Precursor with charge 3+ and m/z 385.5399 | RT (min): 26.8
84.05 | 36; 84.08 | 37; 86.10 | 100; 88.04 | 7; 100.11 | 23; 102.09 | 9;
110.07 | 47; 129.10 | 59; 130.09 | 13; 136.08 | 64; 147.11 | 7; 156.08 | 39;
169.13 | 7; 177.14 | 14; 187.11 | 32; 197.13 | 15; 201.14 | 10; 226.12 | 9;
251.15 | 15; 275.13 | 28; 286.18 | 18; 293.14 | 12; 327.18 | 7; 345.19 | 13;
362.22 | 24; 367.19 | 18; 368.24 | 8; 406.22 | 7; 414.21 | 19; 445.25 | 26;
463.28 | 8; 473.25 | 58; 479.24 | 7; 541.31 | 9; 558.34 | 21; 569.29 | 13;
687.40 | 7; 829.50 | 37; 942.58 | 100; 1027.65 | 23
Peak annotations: immonium L/I at 86.10 | immonium Y at 136.08 | b4 at 473.25 | immonium H at 110.07 | y1 at 156.08 | immonium Q-17 at 84.05 | y2-18 at 275.13 | a4 at 445.25 | int(YLH) at 414.21 | b3 at 345.19 | y4 at 569.29 | y2 at 293.14 | y3 at 406.22 | b3-18 at 327.18
Putative peptide: RTSQIYLHH
Conf.: 0.99
Modifications: none
Theoretical neutral mass: 1153.5992 Da
Matched intensity: 46%
Cleavages seen: 6 of 8
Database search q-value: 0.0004
From protein: Guanine nucleotide exchange factor subunit RIC1 (RIC1, Q4ADV7)
Protein positions: 822-830
Protein's organism: Homo sapiens
Precursor neutral mass: 1153.598 Da
Order taken from the database: R1-S3

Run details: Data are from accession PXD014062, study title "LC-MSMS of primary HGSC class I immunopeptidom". The sample originates from Homo sapiens. Tumor homogenized in CHAPS lysis buffer; MHC class I peptides immunoprecipitated with W6/32 antibody beads, dried; nano-LC C18 56-min gradient on Q Exactive HF, data-dependent top-20 MS/MS. Digestion enzyme: none used. The instrument used was Q Exactive HF.